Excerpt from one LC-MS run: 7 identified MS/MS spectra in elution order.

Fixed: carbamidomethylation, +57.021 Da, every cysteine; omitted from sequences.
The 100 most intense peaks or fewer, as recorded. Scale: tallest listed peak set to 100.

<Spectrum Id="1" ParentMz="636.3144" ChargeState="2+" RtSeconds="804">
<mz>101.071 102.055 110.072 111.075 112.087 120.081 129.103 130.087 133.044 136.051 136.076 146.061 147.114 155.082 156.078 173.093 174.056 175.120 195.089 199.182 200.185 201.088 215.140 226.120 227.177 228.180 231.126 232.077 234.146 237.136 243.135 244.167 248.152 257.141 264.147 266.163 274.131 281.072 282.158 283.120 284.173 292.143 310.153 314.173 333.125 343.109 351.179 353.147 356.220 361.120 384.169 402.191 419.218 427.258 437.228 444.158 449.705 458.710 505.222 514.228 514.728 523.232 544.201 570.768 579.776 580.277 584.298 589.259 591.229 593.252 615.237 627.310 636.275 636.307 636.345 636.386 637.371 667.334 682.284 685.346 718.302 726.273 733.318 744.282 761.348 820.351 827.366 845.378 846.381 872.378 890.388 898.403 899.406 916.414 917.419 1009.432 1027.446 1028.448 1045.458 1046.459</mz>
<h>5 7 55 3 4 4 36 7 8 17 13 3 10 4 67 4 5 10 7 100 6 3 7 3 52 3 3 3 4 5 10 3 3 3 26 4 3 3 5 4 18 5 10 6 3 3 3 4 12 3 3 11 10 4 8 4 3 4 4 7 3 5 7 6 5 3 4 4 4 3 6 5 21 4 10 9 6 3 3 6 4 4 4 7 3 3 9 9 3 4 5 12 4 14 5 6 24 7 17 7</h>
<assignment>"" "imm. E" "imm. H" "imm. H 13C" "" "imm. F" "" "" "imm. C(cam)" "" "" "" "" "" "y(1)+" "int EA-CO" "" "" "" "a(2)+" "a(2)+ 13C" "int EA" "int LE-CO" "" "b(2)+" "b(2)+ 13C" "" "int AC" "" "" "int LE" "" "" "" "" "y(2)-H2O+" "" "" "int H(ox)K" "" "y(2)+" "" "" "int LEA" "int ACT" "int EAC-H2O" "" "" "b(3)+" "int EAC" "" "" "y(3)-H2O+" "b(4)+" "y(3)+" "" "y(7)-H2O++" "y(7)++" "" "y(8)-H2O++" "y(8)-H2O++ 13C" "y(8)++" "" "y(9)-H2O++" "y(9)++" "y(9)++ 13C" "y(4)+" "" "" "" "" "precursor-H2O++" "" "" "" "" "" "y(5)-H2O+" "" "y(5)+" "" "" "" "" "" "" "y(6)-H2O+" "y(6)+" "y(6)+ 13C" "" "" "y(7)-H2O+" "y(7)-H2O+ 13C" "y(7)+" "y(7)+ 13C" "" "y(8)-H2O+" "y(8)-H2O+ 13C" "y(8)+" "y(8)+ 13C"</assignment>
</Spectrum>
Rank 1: LLEACTFH(ox)KH
Confidence: 90%
Calculated mass: 1270.6128 Da
Error: +1.1 ppm
Species: Mus musculus
Measured neutral mass: 1270.614 Da

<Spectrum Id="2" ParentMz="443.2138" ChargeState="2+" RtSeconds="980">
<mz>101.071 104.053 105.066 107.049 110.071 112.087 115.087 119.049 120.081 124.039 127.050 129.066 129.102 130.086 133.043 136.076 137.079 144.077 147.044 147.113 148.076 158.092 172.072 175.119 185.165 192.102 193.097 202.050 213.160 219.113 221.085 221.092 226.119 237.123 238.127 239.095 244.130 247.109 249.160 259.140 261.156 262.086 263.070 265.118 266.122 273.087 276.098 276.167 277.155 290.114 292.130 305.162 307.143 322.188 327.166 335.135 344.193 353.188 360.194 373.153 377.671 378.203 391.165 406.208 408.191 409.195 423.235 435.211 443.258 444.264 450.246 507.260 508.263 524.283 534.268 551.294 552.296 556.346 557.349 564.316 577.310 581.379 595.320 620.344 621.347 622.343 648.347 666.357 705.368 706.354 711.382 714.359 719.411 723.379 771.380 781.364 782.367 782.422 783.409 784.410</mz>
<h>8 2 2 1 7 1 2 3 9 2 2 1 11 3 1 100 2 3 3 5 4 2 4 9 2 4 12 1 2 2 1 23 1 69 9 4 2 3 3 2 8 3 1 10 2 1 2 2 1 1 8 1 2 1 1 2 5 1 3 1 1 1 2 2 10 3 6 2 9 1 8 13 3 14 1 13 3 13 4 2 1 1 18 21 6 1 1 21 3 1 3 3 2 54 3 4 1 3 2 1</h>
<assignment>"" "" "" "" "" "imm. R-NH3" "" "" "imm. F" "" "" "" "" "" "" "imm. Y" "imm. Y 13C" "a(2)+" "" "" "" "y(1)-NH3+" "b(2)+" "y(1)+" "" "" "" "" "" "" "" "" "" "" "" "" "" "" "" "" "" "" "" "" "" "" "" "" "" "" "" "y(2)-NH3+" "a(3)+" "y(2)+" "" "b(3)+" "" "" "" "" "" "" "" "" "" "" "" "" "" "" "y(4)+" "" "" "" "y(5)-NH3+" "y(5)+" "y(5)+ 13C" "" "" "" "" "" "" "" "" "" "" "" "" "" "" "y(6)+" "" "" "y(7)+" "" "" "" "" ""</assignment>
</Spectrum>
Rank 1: NGYTGAFR
Confidence: 90%
Calculated mass: 884.4141 Da
Error: -1.1 ppm
Measured neutral mass: 884.413 Da
Peptide ends: one end was not made by the enzyme

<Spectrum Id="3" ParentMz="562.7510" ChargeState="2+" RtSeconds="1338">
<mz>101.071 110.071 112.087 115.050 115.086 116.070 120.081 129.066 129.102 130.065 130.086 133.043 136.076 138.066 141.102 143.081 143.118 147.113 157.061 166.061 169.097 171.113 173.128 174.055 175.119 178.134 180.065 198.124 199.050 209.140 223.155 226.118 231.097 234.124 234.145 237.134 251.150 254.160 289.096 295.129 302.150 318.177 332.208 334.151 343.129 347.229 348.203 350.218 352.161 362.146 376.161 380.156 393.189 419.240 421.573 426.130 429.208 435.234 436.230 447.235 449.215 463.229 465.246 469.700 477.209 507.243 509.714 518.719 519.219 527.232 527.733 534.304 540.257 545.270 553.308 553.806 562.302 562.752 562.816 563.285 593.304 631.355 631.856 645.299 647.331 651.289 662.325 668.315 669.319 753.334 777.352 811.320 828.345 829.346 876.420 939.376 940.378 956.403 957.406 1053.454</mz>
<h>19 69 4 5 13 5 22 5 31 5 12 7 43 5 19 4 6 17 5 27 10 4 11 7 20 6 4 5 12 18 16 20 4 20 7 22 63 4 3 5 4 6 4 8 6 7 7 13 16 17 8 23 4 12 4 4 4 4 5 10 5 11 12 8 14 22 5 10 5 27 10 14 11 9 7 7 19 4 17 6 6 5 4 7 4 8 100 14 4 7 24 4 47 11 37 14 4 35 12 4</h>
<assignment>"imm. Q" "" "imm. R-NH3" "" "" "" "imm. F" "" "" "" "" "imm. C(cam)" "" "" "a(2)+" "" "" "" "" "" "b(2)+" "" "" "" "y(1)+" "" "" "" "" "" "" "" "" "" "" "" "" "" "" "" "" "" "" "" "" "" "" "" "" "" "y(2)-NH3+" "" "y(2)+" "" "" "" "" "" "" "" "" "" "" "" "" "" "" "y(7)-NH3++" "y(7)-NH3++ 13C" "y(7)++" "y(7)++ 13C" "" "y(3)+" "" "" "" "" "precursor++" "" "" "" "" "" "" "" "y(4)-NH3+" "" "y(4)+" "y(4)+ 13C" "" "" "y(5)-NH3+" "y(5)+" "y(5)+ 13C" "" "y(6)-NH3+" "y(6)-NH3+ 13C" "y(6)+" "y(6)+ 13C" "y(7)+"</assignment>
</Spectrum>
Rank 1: APQCQFW(diox)R
Confidence: 90%
Calculated mass: 1123.4869 Da
Error: +0.5 ppm
Species: Mus musculus
Measured neutral mass: 1123.487 Da

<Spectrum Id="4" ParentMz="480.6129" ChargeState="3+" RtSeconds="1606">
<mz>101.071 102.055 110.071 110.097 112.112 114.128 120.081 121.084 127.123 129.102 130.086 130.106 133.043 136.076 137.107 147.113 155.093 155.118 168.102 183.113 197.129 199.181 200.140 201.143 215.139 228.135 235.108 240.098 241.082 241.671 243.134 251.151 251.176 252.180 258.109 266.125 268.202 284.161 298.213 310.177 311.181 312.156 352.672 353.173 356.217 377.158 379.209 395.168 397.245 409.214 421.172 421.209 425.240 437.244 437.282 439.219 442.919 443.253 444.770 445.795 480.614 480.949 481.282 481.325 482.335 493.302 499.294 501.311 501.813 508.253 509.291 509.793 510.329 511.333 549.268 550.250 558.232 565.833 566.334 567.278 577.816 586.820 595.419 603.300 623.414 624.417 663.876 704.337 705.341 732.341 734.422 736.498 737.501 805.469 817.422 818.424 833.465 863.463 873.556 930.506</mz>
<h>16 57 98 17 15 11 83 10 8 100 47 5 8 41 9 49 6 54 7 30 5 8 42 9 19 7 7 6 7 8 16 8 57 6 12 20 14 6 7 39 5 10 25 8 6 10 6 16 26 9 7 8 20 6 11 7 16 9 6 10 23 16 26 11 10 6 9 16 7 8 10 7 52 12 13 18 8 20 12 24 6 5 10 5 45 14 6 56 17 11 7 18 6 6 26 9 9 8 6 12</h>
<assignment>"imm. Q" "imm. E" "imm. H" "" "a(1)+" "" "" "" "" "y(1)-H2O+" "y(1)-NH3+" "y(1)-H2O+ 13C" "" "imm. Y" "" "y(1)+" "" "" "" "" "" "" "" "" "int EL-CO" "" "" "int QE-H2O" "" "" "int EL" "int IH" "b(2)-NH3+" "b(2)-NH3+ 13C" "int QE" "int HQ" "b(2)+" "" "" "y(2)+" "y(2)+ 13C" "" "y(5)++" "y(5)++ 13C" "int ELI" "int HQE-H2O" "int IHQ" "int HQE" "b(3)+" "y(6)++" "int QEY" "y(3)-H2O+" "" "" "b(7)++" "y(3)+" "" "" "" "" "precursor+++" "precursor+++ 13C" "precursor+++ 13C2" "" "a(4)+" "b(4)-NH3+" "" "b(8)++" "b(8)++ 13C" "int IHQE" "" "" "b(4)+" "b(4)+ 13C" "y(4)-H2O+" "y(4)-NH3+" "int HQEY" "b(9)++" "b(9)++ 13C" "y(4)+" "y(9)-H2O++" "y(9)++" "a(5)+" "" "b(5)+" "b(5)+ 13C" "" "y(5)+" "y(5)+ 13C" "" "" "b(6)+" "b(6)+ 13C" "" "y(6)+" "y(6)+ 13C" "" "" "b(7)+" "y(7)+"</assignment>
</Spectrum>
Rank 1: (+26)-IKELIIHQEYK
Confidence: 85%
Calculated mass: 1438.8184 Da
Error: -1.1 ppm
Species: Mus musculus
Measured neutral mass: 1438.817 Da

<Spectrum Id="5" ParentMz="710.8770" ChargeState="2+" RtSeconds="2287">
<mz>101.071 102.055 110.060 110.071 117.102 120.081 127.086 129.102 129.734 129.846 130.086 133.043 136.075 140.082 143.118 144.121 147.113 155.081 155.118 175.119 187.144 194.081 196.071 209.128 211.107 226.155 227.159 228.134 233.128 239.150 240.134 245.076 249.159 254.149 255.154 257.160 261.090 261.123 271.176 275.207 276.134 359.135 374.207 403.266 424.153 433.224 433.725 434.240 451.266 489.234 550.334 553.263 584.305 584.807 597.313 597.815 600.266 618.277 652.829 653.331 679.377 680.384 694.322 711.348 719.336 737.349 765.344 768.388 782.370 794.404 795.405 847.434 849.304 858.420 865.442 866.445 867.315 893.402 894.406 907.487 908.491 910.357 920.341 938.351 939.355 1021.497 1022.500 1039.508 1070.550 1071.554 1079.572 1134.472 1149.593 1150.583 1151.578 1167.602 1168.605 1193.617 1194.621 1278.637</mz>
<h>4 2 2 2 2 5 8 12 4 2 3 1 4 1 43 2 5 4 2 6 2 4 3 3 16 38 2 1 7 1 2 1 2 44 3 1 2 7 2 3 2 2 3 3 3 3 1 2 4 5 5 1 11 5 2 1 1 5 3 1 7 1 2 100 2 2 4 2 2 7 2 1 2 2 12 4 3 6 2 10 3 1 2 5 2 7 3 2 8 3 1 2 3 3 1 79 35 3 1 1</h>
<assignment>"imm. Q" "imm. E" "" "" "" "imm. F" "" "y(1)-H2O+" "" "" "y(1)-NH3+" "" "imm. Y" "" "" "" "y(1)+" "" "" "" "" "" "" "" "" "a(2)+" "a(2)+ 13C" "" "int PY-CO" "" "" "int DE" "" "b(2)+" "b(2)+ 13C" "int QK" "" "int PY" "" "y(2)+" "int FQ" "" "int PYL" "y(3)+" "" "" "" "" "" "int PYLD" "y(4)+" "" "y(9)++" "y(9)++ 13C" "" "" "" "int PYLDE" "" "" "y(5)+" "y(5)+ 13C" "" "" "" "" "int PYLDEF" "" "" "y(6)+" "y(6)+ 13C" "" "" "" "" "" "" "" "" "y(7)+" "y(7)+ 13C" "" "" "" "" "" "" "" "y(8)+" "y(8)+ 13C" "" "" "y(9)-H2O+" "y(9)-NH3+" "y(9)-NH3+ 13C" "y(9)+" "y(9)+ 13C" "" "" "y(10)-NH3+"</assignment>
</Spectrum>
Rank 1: (+26)-VQPYLDEFQKK
Confidence: 85%
Calculated mass: 1419.7398 Da
Error: -0.3 ppm
Measured neutral mass: 1419.739 Da

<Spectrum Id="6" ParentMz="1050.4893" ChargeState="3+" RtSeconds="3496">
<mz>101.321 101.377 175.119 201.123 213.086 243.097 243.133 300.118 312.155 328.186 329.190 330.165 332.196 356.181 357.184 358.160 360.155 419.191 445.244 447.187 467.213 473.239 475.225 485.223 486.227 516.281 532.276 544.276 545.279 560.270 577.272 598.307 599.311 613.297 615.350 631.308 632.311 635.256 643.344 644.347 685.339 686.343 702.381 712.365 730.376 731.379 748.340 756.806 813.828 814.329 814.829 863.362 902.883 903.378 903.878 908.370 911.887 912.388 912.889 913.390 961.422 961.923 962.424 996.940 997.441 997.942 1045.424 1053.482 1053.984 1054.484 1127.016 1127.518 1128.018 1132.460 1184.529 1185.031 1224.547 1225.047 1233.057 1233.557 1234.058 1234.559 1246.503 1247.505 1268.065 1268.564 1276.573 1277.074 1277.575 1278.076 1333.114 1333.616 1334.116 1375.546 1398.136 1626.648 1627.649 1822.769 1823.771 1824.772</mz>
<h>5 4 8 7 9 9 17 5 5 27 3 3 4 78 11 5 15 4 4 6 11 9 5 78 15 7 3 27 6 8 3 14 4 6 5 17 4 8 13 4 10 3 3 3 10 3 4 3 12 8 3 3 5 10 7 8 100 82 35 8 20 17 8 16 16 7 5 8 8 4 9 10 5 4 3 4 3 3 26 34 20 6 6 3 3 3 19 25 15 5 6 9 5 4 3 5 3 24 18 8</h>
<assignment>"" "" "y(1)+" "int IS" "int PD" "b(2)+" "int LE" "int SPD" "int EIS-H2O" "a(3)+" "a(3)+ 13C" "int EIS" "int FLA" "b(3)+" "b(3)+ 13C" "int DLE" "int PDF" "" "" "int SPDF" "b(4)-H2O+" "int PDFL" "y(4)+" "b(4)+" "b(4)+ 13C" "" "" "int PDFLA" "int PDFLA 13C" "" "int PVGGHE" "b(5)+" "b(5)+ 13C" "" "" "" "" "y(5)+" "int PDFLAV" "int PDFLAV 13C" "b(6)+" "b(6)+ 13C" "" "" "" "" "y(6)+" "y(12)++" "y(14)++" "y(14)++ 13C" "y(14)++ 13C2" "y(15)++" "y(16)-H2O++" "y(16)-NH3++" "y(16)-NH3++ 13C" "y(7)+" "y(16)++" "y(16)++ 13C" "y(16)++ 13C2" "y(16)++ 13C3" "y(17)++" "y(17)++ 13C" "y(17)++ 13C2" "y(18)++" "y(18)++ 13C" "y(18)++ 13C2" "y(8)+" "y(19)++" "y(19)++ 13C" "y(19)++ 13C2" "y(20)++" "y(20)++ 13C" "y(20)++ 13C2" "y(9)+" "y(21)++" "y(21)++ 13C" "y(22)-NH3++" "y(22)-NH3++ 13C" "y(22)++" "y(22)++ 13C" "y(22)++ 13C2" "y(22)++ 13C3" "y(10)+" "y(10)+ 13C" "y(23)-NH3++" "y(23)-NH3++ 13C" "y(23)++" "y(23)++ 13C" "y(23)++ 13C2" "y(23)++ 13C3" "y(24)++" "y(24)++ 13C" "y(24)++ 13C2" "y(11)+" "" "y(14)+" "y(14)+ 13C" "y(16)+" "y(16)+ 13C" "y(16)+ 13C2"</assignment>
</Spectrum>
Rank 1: (fo)-VDLEISPDFLAVPVGGHENSHCICGNER
Confidence: 90%
Calculated mass: 3148.4342 Da
Error: +3.8 ppm
Species: Mus musculus
Measured neutral mass: 3148.446 Da

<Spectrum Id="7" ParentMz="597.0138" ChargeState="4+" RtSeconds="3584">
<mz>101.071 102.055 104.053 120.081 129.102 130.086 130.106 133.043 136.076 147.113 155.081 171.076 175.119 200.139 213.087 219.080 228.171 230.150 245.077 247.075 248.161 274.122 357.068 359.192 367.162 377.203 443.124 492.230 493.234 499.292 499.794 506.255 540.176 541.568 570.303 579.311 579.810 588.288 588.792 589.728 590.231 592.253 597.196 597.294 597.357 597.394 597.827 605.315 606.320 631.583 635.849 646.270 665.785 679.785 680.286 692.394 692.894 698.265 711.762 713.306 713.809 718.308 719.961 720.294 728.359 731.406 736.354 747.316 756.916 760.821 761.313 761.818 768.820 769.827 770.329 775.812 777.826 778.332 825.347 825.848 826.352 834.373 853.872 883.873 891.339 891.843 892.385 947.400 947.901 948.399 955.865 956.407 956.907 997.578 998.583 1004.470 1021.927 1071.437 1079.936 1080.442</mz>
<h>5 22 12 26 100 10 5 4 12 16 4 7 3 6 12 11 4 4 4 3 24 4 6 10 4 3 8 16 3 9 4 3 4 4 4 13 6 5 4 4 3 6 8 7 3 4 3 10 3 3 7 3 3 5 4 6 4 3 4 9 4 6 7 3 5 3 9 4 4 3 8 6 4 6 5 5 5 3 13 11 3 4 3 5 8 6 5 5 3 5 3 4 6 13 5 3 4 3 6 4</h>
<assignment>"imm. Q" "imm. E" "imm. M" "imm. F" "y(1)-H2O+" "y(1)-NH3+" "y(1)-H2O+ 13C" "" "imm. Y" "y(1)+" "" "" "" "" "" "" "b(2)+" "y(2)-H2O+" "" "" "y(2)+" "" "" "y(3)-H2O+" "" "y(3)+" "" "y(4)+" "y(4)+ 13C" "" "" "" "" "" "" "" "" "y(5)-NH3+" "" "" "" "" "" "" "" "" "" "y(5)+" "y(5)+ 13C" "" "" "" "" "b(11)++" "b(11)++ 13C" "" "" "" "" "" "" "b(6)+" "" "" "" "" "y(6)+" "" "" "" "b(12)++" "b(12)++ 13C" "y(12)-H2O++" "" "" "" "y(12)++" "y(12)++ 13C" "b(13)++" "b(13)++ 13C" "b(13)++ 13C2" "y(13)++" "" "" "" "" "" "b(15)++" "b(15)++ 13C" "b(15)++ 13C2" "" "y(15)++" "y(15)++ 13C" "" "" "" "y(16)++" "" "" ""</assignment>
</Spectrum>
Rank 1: VKDMEDLENVFYQMIDETK + a calcium ion in place of two protons (+37.947 Da) (site open)
Confidence: 90%
Measured neutral mass: 2384.026 Da

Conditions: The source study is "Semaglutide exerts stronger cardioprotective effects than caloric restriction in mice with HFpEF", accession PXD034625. Species sampled: Mus musculus. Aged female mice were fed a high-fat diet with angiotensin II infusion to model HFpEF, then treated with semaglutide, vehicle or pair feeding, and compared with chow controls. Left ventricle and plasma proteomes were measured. Sample details: material: blood plasma. The peptides come from proteins digested with trypsin. Fragmentation technique: HCD.